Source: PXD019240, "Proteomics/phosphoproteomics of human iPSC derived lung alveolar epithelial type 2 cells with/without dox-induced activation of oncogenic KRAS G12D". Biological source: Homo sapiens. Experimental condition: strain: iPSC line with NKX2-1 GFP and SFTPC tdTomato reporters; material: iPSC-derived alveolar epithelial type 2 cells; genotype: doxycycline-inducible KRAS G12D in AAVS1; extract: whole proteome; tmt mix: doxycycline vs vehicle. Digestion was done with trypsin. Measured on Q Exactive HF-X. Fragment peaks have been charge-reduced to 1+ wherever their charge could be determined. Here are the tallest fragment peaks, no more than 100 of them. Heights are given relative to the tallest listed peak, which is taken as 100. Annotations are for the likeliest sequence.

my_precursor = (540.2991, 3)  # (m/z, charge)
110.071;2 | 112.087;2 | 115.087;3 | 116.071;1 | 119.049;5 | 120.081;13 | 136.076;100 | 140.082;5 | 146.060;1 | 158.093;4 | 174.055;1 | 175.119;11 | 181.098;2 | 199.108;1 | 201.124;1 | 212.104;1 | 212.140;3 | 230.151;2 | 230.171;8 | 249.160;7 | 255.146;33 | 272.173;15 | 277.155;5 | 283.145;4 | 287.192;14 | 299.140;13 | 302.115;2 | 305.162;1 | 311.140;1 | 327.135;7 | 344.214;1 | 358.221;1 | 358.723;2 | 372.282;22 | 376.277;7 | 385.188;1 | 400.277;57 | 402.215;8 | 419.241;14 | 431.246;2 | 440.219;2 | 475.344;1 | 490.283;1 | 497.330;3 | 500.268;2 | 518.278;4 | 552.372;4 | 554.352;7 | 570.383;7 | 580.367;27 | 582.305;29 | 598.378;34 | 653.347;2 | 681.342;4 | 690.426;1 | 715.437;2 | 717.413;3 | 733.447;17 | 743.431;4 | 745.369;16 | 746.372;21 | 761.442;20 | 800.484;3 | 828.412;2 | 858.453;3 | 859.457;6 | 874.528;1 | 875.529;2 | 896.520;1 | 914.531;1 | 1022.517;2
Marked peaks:
175.119	y1
272.173	y2
419.241	y3
582.305	y4
745.369	y5
858.453	y6
287.192	b1
400.277	b2
497.330	b3
598.378	b4
761.442	b5
874.528	b6
158.093	y1-NH3
255.146	y2-NH3
402.215	y3-NH3
283.145	y4-NH3++
580.367	b4-H2O
743.431	b5-H2O
372.282	a2
570.383	a4
733.447	a5
181.098	internal PT-H2O
199.108	internal PT
249.160	internal YI-CO
277.155	internal YI
299.140	internal YY-CO
311.140	internal YF
327.135	internal YY
440.219	internal YIY
112.087	immonium R-NH3
120.081	immonium F
136.076	immonium Y
230.171	whole tag
Peptide: [TMT6plex]-GIPTYIYYFPR - very strong, 99%
Chemical formula: C78[13C]4H116N15[15N]O18
Calculated monoisotopic mass: 1617.8758 Da
Bond coverage: 10 of 10
From protein: Chromodomain-helicase-DNA-binding protein 1-like (CHD1L, Q86WJ1)
Observed mass: 1617.875 Da